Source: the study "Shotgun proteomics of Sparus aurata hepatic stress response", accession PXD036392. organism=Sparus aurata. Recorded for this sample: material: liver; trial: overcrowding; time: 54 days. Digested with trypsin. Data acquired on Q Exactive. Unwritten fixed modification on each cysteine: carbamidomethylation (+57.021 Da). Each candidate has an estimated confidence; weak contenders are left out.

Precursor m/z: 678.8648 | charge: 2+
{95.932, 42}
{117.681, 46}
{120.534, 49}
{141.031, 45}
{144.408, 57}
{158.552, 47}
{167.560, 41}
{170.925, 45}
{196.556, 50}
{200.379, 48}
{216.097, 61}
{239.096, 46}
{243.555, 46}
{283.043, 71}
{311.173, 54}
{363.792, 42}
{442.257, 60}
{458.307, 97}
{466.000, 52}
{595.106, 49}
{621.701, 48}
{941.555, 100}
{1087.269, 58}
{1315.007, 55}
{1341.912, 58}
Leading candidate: ASGAEGNNVVGLLR
Confidence: about even
Neutral mass: 1355.715 Da
Peaks accounted for: 216.097 [b3], 458.307 [y4], 941.555 [y9]